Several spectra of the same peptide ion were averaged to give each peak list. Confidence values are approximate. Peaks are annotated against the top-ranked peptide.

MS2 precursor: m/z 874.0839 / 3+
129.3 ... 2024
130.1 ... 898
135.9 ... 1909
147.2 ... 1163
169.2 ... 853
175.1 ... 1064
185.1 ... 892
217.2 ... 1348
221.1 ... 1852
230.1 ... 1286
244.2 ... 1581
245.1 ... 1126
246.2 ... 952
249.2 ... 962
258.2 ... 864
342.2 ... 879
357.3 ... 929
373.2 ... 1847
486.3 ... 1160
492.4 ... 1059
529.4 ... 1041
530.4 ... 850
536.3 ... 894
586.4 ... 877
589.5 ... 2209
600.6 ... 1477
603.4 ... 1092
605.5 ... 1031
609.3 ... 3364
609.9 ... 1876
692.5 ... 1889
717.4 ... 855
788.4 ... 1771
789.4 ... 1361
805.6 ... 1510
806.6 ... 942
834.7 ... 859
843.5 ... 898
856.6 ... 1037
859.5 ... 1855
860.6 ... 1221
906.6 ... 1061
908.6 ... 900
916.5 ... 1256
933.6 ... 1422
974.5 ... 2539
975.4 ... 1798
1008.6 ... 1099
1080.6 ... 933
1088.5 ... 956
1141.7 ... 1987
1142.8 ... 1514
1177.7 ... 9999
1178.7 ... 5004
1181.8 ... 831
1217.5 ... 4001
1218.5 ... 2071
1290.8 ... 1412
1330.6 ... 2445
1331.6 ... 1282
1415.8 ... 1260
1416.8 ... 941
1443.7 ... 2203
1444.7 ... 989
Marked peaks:
  147.2 y1
  244.2 b2
  258.2 y2-H2O
  373.2 b3
  492.4 y4
  589.5 y10++
  603.4 b5
  605.5 y5
  609.3 b11++
  692.5 y6
  717.4 b6
  788.4 b7
  805.6 y7
  806.6 y7 isotope
  859.5 b8
  860.6 b8 isotope
  908.6 b16++
  933.6 y8
  974.5 b9
  975.4 b9 isotope
  1008.6 b18++
  1080.6 y9
  1088.5 b10
  1177.7 y10
  1178.7 y10 isotope
  1217.5 b11
  1218.5 b11 isotope
  1290.8 y11
  1330.6 b12
  1331.6 b12 isotope
  1443.7 b13
  1444.7 b13 isotope
Top hit: SREDDNAADNELLPFQLSLTDEK, high, 99%
PTMs: none
Molecular formula: C110H174N30O44
Backbone bonds with an ion: 18 of 22
Order not fixed by the main ion series: S1-R2, T20-E22

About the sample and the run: Source species: Zea mays. The fragmentation method was HCD. Fragment tolerance: 0.5 m/z.